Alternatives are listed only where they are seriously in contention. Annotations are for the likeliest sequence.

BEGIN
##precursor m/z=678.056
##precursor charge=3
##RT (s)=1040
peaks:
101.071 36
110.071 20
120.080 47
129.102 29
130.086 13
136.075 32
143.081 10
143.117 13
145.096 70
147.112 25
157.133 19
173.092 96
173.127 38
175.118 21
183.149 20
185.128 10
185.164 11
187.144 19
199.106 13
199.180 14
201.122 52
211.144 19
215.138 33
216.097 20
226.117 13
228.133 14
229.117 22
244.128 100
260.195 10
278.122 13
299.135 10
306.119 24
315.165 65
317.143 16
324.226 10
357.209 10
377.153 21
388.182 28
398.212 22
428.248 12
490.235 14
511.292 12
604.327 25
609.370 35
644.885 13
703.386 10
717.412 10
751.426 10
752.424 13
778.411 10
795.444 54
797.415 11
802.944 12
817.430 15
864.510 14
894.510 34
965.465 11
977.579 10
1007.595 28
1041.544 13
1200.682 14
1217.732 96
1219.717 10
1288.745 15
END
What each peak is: 147.112 [y1]; 398.212 [y3]; 511.292 [y4]; 795.444 [y7]; 894.510 [y8]; 1007.595 [y9]; 1217.732 [y11]; 609.370 [y11++]; 644.885 [y12++]; 752.424 [y14++]; 173.092 [b2]; 244.128 [b3]; 315.165 [b4]; 428.248 [b5]; 129.102 [y1-H2O]; 130.086 [y1-NH3]; 778.411 [y7-NH3]; 226.117 [b3-H2O]; 797.415 [b9-H2O]; 145.096 [a2]; 143.081 [int AA]; 157.133 [int AI-CO]; 183.149 [int PI-CO]; 185.128 [int AI]; 187.144 [int IT-CO]; 211.144 [int PI]; 215.138 [int IT]; 216.097 [int SQ]; 228.133 [int NL]; 299.135 [int TSQ-H2O]; 317.143 [int TSQ]; 324.226 [int PIL]; 357.209 [int AAIT]; 388.182 [int TSQA]; 101.071 [imm(Q)]; 110.071 [imm(H)]
Interpretation: TAAAITSQAPILVGNLINHK
Chance of being right: 0.99
Could also be: none in contention
PTMs: none
Chemical formula: C90H154N26O27
Calculated mass: 2031.1477 Da
Bonds covered: 13 of 19
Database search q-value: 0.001
Taxon: Dictyostelium discoideum
Observed mass: 2031.146 Da

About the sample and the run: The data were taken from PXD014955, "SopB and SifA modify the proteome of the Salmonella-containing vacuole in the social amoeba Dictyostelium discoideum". The study's record names Dictyostelium discoideum and Salmonella enterica subsp. enterica serovar Typhimurium str. 14028S. Digestion enzyme: trypsin. The peptide ions were fragmented by HCD; the mass spectrometer was Q Exactive.